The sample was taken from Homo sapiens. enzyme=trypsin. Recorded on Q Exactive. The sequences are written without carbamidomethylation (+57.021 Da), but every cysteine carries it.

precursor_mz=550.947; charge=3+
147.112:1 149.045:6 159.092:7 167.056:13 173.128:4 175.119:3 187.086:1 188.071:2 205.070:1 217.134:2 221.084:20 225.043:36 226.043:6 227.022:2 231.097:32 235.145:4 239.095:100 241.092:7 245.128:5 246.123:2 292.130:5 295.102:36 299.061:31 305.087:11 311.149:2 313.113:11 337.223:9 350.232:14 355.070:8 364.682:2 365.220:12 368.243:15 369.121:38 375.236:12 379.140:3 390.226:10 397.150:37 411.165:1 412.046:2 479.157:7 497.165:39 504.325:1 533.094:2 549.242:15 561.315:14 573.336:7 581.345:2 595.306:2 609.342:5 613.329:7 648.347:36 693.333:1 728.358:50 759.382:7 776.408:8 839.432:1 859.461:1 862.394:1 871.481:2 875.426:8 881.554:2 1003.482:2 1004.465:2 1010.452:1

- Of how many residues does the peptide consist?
  Length: 13 residues.

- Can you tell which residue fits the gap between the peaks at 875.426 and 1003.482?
  Subtraction gives 128.056, which matches the residue mass of glutamine (Q) (128.059).

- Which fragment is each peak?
  imm. W: 159.092
y1+: 175.119
y2-NH3+: 245.128
b6++: 364.682
y3+: 375.236
int(FQSW): 549.242
y4+: 561.315
b5+: 613.329
y5+: 648.347
b6+: 728.358
y6-NH3+: 759.382
y6+: 776.408
b7+: 875.426
b8+: 1003.482

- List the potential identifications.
  LRDLDDFQSWLSR [high]

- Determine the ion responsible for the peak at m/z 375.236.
  The ion y3+ gives the peak at m/z 375.236; it corresponds to the last 3 residues (LSR), charge 1+.

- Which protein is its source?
  Spectrin beta chain, non-erythrocytic 1 (SPTBN1, Q01082), residues 1068 to 1080.

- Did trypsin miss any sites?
  1 missed, following R2.